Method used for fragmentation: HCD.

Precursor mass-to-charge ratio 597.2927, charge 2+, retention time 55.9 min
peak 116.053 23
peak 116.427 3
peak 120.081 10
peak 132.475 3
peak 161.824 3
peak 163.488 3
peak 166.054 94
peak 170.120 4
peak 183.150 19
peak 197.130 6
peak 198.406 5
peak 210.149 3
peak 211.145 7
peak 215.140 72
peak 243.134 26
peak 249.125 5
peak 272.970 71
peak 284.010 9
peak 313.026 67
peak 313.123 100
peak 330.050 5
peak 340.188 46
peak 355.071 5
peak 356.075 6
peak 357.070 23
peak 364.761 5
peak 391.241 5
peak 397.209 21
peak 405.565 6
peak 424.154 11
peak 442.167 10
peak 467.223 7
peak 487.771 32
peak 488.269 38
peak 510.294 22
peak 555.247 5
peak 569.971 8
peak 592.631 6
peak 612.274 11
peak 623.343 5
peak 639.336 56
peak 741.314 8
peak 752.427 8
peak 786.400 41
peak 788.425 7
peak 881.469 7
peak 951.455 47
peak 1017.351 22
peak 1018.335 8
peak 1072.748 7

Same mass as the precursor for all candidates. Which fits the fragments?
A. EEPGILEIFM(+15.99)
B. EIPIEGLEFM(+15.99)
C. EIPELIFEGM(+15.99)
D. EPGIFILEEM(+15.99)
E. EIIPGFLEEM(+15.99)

B, sequence EIPIEGLEFM(+15.99).

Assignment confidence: 0.98
Fragment assignments: y1 at 166.05 | y2 at 313.12 | y3 at 442.17 | y4 at 555.25 | y5 at 612.27 | y6 at 741.31 | y8 at 951.46 | b2 at 243.13 | b3 at 340.19 | b6 at 639.34 | b7 at 752.43 | b8 at 881.47 | y2-CH4SO at 249.13 | y3-H2O at 424.15 | a2 at 215.14 | int IP-CO at 183.15 | int IP at 211.15 | int PIEG at 397.21 | int PIEGL at 510.29 | imm F at 120.08